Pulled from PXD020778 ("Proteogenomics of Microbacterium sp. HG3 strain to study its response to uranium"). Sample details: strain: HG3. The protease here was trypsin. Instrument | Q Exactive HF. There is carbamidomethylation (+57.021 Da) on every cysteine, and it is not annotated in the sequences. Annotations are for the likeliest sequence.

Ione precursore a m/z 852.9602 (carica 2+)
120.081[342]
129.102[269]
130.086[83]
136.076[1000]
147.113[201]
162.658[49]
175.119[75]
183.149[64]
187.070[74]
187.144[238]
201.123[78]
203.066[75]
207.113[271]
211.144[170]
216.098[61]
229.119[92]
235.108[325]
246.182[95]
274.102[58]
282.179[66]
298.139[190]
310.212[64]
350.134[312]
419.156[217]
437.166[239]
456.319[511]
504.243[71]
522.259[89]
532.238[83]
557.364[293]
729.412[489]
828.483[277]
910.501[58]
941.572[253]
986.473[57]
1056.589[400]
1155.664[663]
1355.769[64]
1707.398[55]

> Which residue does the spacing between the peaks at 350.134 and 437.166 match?
Observed 87.032, residue mass 87.032, matched to serine (S).

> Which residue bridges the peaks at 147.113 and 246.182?
With a residue mass of 99.068, valine (V) matches the gap of 99.069.

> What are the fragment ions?
147.113 = y1 | 246.182 = y2 | 456.319 = y4 | 557.364 = y5 | 729.412 = y7 | 828.483 = y8 | 941.572 = y9 | 1056.589 = y10 | 1155.664 = y11 | 1355.769 = y13 | 235.108 = b2 | 350.134 = b3 | 437.166 = b4 | 129.102 = y1-H2O | 130.086 = y1-NH3 | 419.156 = b4-H2O | 532.238 = b5-H2O | 207.113 = a2 | 183.149 = int PL-CO | 187.070 = int AD | 201.123 = int SI | 203.066 = int DS | 211.144 = int PL | 229.119 = int DL | 274.102 = int ADS | 310.212 = int PLV | 136.076 = Imm-Y

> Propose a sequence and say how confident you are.
1. YADSIVDLVGDTPLVK - 99%

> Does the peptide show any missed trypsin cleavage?
No missed cleavages.

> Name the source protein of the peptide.
Cystathionine beta-synthase (MLI01_04580, A0A4Y4B6P2, Microbacterium maritypicum), residues 23 to 38 (other genes whose proteins hold it: 3).

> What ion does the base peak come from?
Ion Imm-Y is the peak at m/z 136.076: the immonium ion of tyrosine.